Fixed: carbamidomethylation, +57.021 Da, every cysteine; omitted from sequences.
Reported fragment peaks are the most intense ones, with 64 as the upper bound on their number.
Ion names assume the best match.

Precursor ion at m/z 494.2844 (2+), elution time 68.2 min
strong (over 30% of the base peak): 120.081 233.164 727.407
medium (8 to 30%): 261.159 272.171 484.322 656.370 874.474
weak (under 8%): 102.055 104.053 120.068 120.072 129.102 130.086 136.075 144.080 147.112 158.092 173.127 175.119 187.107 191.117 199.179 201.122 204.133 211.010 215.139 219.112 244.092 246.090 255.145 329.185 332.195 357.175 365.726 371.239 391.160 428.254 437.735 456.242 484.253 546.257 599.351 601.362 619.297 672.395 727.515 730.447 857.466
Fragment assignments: 175.119 y_1, 272.171 y_2, 371.239 y_3, 484.322 y_4, 599.351 y_5, 656.370 y_6, 727.407 y_7, 874.474 y_8, 261.159 b_2, 332.195 b_3, 158.092 y_1-NH3, 255.145 y_2-NH3, 233.164 a_2, 191.117 internal FA-CO, 219.112 internal FA, 244.092 internal AGD, 357.175 internal AGDI, 391.160 internal FAGD, 120.081 F immonium
Ranked matches:
1. IFAGDIVPR	confident
PTMs: none; Formula: C46H74N12O12; Calculated mass: 986.5549 Da; Error: -0.7 ppm; Cleavages seen: 8 of 8; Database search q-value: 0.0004; Measured neutral mass: 986.554 Da

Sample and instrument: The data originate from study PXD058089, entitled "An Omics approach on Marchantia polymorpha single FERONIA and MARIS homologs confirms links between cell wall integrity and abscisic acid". The sample was prepared from Marchantia polymorpha. Recorded for this sample: run type: fraction series; material: thallus with rhizoids; pooled conditions: Tak-1, Tak-2, Mpfer-1, Mpmri-1; extract: strong cation exchange fractionation; fraction: SCX fraction 5. Proteolysis was carried out with trypsin. Peptides were fragmented with HCD and the spectra were recorded on Q Exactive Plus.